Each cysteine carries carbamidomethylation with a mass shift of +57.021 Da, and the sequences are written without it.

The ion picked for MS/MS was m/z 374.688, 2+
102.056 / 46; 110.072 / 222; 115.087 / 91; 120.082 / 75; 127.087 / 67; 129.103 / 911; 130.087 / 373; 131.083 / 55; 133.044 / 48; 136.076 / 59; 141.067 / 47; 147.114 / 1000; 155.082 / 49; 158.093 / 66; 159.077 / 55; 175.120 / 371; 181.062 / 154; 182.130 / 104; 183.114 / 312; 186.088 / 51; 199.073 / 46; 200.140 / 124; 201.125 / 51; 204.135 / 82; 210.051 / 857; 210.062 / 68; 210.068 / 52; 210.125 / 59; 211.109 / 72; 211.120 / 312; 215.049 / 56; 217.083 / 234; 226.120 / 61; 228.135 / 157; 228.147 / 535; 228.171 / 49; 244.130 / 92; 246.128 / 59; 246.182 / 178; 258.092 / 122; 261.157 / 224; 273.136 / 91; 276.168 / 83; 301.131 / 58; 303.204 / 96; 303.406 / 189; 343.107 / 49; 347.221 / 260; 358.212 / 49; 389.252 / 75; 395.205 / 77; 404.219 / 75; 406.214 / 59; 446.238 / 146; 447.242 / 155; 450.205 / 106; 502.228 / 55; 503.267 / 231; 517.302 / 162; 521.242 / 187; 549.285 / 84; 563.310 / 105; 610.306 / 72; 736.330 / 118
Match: ACLAEGK, 0.95
Modifications: only the fixed ones
Chemical formula: C30H53N9O11S
Calculated monoisotopic mass: 747.3585 Da
Bonds covered: 4 of 6
Taxon: Drosophila melanogaster
Neutral mass: 747.361 Da
Assigned peaks: 147.114 [y1], 204.135 [y2], 404.219 [y4], 517.302 [y5], 129.103 [y1-18], 130.087 [y1-17], 102.056 [imm(E)], 133.044 [imm(C(cam))]

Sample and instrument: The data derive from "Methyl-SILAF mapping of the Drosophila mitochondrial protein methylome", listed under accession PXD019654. Origin (species): Drosophila melanogaster. Proteins were subjected to digestion with trypsin. Tandem mass spectra were obtained by HCD.